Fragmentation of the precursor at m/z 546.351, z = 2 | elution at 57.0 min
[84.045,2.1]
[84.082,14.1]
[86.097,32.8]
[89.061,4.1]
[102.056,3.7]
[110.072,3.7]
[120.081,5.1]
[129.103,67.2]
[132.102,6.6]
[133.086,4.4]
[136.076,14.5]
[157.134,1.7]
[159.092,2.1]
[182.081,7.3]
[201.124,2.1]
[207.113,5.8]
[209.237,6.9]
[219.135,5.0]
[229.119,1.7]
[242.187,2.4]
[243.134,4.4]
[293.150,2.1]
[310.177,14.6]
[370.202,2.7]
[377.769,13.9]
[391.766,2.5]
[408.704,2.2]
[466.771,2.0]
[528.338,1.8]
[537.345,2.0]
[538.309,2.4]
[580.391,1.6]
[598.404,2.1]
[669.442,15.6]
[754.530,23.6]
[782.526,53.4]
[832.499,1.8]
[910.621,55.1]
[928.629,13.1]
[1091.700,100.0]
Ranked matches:
#1 SRLKLAIKY (prob. 0.45)
#2 LRSLKALKY (prob. 0.35)
#3 SRIKLAIKY (prob. 0.15)
Neutral mass: 1090.687 Da
Peak annotations under the best match:
ion	m/z
imm(K-NH3)	84.082
imm(L/I)	86.097
imm(Y)	136.076
y1	182.081
y2-NH3	293.150
y2	310.177
b7++	391.766
precursor-H2O++	537.345
b5-H2O	580.391
b5	598.404
b6	669.442
a7	754.530
b7	782.526
b8	910.621
precursor	1091.700

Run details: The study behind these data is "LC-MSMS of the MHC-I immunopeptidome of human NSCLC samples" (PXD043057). The analysed material came from Homo sapiens. The sample: material: lung tumor tissue; clinical group: non-small cell lung carcinoma; extract: MHC class I immunoprecipitation (W6/32), eluted peptides. No protease digestion was performed before the peptides were measured. Measurements were performed with orbitrap as the instrument.